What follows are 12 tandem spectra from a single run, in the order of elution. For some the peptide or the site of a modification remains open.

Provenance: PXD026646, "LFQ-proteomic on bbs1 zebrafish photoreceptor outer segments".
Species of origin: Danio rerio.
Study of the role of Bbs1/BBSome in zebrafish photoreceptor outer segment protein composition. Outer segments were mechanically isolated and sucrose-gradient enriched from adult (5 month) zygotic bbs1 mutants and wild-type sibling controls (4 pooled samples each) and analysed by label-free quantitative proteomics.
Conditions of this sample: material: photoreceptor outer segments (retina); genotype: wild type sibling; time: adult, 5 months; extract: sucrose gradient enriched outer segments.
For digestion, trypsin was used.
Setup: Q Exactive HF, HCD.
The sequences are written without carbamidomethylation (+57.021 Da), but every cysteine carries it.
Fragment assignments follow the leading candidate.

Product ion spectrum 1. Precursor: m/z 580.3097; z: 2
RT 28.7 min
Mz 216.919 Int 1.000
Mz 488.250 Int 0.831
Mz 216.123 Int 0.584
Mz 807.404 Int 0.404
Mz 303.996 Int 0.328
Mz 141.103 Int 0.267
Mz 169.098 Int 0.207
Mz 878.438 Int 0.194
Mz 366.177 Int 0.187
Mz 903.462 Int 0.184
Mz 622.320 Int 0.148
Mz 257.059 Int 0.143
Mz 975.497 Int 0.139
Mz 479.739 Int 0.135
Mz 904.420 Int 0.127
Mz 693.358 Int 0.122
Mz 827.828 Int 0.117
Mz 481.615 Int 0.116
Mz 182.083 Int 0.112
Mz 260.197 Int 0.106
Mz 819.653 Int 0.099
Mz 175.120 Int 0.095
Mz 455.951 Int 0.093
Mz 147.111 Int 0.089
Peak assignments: 147.111 y1+ +K | 260.197 y2+ +I | 622.320 y6+ | 693.358 y7+ +A | 807.404 y8+ +N | 878.438 y9+ +A | 975.497 y10+ +P | 488.250 y10++ | 479.739 y10-NH3++
Match: LAPANAGM[Oxidation]ASIK, probability 99%
PTMs: oxidation on M8; Bond coverage: 7 of 11; Protein match: Uncharacterized protein LOC564090 (wu:fk54g04, B3DGQ8); Order taken from the database: L1-A2, G7-S10

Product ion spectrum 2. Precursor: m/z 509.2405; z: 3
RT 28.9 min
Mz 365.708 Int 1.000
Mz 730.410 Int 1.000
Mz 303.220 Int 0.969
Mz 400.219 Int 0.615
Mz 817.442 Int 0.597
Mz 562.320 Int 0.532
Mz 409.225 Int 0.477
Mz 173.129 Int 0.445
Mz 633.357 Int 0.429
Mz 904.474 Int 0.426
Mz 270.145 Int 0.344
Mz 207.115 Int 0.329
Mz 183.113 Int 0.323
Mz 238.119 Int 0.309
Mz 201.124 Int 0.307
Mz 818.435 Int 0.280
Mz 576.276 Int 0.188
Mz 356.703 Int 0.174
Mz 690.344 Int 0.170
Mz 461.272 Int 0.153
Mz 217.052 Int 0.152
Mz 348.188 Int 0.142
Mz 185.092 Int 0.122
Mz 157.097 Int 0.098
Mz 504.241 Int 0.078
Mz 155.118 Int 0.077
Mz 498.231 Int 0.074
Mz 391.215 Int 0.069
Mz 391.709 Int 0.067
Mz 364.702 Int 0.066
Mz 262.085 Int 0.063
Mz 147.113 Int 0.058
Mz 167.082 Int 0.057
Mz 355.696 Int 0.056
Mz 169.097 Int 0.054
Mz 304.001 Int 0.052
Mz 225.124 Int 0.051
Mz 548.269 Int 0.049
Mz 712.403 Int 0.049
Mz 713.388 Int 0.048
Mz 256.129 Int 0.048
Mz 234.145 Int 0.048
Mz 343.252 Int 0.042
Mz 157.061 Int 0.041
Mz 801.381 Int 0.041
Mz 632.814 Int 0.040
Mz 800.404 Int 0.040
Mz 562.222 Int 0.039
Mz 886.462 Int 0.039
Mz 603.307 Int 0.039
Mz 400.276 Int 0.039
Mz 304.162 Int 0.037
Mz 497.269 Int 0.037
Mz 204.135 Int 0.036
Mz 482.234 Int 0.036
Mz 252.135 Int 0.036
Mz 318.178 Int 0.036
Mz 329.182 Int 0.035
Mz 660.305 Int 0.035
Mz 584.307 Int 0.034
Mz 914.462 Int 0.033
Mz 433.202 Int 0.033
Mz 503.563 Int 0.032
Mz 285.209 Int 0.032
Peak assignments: 147.113 y1+ +K | 204.135 y2+ +G | 318.178 y3+ +N | 433.202 y4+ +D | 498.231 y9++ | 576.276 y11++ +GV | 632.814 y12++ +L | 262.085 b2+ +M[Oxidation]N | 503.563 precursor-NH3+++
Match: M[Oxidation]NLGVGAYRDDNGK, probability 40%; or TCRPDSNLFSNSK, probability 5%
Another sequence also explains some of the peaks.

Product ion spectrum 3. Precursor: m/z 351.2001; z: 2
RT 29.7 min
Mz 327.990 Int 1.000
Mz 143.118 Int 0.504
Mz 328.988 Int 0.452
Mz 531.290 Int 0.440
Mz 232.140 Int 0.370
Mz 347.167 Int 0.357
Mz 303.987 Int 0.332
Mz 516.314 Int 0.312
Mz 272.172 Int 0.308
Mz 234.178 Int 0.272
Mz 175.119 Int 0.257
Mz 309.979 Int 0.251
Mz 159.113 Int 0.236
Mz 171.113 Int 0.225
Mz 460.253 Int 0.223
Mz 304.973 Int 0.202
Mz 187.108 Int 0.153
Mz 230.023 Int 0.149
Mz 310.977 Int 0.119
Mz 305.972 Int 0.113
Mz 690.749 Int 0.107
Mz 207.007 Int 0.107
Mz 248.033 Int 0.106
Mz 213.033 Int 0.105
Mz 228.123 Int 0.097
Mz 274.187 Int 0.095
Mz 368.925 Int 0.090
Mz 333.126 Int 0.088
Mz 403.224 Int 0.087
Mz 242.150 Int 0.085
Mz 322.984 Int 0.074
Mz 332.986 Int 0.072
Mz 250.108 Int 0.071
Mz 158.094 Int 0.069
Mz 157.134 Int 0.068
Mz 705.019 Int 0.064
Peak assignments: 175.119 y1+ +R | 232.140 y2+ +G | 347.167 y3+ +D | 460.253 y4+ +L | 531.290 y5+ +A | 171.113 b2+ +GL | 242.150 b3+ +A | 158.094 y1-NH3+ | 143.118 a2+
Match: GLALDGR, probability 90%
PTMs: none; Bond coverage: 5 of 6; Order taken from the database: G1-L2

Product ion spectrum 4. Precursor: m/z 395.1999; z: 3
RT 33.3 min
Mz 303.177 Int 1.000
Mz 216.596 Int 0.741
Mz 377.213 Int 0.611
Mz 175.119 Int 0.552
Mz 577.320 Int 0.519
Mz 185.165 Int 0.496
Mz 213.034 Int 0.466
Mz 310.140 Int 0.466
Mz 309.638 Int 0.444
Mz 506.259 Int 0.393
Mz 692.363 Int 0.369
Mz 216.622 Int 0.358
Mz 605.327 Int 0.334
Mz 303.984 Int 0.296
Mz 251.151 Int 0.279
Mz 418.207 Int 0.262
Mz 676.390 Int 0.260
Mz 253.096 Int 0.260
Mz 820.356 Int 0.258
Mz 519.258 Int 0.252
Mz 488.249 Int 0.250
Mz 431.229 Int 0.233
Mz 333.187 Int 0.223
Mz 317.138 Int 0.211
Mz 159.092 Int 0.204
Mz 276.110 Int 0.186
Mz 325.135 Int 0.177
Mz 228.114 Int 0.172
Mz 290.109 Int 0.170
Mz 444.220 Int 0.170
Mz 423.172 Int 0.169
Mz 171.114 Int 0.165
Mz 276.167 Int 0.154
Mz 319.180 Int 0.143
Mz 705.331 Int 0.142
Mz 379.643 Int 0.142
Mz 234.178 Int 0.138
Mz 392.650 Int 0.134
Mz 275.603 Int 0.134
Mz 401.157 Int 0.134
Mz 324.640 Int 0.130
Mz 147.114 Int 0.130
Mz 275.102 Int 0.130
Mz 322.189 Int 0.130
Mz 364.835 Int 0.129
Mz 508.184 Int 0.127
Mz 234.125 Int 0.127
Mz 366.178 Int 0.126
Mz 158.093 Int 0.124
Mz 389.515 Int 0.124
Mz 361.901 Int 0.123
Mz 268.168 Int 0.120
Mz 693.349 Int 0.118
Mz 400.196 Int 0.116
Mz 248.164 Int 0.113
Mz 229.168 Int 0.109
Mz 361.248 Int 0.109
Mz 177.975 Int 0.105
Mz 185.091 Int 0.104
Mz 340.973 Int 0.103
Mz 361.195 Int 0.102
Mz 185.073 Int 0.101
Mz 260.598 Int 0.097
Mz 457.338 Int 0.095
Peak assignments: 175.119 y1+ +R | 303.177 y2+ +Q | 418.207 y3+ +D | 519.258 y4+ +T | 705.331 y5+ +W | 820.356 y6+ +D | 158.093 y1-NH3+ | 400.196 y3-H2O+ | 159.092 Imm-W
Match: ILHDWTDQR, probability 95%
PTMs: none; Bond coverage: 6 of 8; Protein match: Acetylserotonin O-methyltransferase (asmt, A0A8M3B5X1); Order taken from the database: I1-H3

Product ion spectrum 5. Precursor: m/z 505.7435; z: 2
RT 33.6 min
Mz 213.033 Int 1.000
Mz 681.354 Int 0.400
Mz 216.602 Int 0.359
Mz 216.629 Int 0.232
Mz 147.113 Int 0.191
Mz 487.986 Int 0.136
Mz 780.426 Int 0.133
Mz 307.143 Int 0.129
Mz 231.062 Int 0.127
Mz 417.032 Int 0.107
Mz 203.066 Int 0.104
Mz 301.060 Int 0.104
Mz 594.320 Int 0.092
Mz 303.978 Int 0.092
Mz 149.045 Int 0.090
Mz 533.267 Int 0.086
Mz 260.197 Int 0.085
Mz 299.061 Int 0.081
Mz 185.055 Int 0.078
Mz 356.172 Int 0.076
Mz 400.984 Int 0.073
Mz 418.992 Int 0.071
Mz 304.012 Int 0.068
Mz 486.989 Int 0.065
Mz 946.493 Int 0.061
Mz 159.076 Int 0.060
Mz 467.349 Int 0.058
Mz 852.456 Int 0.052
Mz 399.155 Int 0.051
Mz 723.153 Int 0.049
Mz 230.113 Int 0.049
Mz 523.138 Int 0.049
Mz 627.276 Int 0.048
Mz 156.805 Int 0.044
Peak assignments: 147.113 y1+ +K | 594.320 y5+ | 681.354 y6+ +S | 780.426 y7+ +V | 231.062 b2+ +DD | 399.155 b4-H2O+ | 203.066 a2+
Match: DDVSLNGYK, probability 85%
PTMs: none; Bond coverage: 4 of 8; Protein match: Twinfilin-1 (twf1b, Q6DKF4); Order taken from the database: L5-Y8

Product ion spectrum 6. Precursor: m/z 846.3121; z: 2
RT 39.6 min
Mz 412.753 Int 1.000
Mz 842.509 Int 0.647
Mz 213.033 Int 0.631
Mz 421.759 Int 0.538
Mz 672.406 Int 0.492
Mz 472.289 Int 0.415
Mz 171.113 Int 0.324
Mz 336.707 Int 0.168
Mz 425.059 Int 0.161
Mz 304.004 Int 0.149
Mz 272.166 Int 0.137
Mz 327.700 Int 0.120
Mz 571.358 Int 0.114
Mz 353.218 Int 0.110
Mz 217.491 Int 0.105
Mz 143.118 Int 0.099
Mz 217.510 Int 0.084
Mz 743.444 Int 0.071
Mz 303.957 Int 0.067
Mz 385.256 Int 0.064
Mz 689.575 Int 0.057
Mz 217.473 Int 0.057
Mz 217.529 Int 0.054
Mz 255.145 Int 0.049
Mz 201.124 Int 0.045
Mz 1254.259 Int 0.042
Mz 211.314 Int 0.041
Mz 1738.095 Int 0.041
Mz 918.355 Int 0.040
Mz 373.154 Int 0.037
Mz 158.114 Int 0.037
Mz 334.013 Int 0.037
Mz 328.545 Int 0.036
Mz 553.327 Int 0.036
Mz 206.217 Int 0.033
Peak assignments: no assignments
Match: unidentified

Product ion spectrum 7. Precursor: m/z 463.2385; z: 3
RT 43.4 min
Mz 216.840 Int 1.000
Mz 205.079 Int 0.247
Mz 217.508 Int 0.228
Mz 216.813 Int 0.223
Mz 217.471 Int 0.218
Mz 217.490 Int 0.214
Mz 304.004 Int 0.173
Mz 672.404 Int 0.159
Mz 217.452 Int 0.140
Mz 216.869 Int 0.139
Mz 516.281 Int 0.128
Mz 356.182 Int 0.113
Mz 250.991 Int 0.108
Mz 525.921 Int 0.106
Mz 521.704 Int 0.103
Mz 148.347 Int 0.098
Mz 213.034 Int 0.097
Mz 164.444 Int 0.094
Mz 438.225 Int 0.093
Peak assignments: no assignments
Match: unknown

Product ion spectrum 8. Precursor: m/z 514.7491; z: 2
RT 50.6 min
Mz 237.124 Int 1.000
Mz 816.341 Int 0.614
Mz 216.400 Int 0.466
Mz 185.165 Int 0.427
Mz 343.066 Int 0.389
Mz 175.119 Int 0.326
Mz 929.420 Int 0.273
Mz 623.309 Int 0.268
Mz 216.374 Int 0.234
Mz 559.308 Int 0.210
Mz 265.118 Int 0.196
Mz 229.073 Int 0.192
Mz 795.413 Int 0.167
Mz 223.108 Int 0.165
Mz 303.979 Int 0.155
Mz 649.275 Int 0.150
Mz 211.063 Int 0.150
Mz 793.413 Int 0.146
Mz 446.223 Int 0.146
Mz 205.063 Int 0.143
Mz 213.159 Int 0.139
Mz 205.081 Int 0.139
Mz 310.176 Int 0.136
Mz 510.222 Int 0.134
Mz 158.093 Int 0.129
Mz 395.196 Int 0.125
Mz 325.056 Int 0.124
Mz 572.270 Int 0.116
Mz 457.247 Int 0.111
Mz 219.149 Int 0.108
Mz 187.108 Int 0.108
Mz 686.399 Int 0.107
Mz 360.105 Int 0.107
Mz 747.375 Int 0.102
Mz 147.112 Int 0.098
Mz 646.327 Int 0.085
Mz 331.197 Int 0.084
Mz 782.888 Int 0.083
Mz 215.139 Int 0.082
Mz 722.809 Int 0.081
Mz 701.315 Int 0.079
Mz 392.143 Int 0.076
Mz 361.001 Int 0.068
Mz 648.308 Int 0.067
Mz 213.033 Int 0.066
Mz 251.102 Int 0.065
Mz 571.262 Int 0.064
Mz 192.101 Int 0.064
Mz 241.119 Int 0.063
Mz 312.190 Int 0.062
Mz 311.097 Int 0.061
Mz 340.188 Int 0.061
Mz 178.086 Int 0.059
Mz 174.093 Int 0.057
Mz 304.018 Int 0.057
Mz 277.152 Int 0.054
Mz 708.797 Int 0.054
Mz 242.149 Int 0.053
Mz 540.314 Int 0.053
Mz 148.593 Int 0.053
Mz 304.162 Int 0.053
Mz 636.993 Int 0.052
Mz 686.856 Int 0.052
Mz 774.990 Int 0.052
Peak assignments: 147.112 y1+ +K | 310.176 y2+ +Y | 457.247 y3+ +F | 572.270 y4+ +D | 701.315 y5+ +E | 816.341 y6+ +D | 929.420 y7+ +L | 213.159 b2+ +VL | 185.165 a2+ | 360.105 int. DED | 392.143 int. EDF
Match: VLDEDFYK, probability 98%
PTMs: none; Bond coverage: 7 of 7; Protein match: Clathrin light chain (clta, Q6P937); Order taken from the database: none

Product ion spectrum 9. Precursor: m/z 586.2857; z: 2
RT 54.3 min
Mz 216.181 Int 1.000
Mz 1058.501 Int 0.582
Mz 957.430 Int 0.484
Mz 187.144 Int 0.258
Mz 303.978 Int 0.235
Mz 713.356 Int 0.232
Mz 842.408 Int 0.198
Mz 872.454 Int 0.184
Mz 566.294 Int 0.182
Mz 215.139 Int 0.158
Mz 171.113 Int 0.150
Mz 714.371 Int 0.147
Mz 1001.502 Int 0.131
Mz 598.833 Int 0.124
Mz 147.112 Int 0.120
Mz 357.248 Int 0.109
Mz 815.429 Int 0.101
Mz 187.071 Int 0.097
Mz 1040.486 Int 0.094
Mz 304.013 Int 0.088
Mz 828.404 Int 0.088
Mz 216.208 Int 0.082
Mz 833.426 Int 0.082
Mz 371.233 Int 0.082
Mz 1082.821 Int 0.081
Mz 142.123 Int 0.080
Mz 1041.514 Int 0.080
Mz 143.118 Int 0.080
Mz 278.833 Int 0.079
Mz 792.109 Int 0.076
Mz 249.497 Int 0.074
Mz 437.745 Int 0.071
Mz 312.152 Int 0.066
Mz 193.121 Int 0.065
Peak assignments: 566.294 y4+ | 713.356 y5+ +F | 842.408 y6+ +E | 957.430 y7+ +D | 215.139 b2+ +LT | 1040.486 y8-H2O+ | 312.152 b3-H2O+ | 187.144 a2+
Match: LTDEFYVER, probability 90%
PTMs: none; Bond coverage: 4 of 8; Protein match: Nucleoredoxin-like protein 1 (nxnl1, A5PMF7); Order taken from the database: L1-T2, Y6-R9

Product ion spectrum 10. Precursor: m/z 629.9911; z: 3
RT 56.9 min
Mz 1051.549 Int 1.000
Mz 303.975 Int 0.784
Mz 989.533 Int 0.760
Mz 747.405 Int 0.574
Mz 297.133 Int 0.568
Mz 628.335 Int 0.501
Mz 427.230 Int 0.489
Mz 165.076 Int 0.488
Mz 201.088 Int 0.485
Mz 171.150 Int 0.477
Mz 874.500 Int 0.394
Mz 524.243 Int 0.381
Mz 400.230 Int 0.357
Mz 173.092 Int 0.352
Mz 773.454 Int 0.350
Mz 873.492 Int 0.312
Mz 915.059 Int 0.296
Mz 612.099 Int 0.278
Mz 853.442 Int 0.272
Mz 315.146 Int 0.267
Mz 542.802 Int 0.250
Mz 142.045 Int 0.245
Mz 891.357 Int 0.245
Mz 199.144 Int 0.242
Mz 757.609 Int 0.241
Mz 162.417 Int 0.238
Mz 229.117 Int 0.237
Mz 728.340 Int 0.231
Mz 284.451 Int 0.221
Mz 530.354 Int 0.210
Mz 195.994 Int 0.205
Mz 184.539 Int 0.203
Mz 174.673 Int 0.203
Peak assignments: 400.230 y3+ +PQR | 628.335 y5+ +DL | 853.442 y7+ +PQ | 427.230 y7++ | 1051.549 y9+ +PT | 201.088 b2+ +AE | 173.092 a2+
Match: AEITGDHIPTPQDLPQR, probability 90%
PTMs: none; Bond coverage: 5 of 16; Protein match: cAMP-regulated phosphoprotein 19a (arpp19a, Q6PFV1); Order taken from the database: A1-E2, I3-I8, P9-T10, P11-Q12, D13-L14, P15-R17

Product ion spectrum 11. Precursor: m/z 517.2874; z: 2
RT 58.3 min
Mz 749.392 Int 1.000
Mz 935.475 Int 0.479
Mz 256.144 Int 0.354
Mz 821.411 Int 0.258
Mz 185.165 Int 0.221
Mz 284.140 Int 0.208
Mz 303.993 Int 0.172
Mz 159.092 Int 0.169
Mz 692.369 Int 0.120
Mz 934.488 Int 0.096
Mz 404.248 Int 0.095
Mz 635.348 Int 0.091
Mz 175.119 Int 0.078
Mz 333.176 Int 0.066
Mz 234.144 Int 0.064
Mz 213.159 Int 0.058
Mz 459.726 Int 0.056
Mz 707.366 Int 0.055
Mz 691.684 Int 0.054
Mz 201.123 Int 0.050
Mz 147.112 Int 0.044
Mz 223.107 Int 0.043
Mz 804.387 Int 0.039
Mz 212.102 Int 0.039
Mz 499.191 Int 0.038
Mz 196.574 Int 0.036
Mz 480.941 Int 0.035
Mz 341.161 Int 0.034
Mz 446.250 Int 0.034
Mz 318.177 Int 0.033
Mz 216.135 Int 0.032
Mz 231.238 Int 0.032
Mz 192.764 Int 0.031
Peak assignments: 147.112 y1+ +K | 333.176 y3+ +AD | 446.250 y4+ +L | 707.366 y6+ +NF | 821.411 y7+ +N | 934.488 y8+ +L | 213.159 b2+ +VL | 804.387 y7-NH3+ | 185.165 a2+
Match: VLNNFLADK, probability 90%
PTMs: none; Bond coverage: 6 of 8; Protein match: Elongation factor 1-beta (eef1b2, Q7ZV16); Order taken from the database: N4-F5, A7-D8

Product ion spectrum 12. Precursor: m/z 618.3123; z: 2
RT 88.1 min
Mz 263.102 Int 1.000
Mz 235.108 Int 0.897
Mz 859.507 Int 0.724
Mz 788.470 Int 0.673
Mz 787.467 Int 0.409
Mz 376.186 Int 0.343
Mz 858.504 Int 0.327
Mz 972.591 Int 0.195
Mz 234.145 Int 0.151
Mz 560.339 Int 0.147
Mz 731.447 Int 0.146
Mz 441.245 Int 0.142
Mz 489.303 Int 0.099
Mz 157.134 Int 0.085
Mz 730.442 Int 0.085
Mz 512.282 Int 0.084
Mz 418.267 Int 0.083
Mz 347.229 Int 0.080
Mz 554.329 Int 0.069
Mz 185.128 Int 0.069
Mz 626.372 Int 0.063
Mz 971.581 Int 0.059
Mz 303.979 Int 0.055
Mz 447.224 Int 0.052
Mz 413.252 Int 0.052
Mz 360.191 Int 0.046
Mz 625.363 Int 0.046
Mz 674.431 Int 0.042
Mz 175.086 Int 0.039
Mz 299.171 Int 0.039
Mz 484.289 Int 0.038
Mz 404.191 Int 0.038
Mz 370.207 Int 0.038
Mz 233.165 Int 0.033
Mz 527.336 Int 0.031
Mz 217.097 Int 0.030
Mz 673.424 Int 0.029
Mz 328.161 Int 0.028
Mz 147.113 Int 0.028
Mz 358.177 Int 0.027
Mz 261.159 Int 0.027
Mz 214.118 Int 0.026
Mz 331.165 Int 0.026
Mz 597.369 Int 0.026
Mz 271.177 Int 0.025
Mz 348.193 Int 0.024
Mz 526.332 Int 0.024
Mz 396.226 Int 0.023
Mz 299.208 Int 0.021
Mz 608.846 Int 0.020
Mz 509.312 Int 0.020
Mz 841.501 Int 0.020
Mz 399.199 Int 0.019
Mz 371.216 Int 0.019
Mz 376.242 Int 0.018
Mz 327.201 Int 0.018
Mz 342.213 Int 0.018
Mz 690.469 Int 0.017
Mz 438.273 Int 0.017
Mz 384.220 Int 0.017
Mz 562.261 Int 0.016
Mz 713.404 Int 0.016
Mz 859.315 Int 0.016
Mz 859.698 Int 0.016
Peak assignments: no assignments
Match: not identified
Several fragments fit a peptide of similar m/z: DFLAGGIAAAISK/2 at m/z 617.35, with 147.113 y1+ | 234.145 y2+ | 263.102 b2+ | 347.229 y3+ | 376.186 b3+ | 418.267 y4+ | 447.224 b4+ | 489.303 y5+ | 560.339 y6+ | 673.424 y7+ | 730.442 y8+ | 787.467 y9+ | 858.504 y10+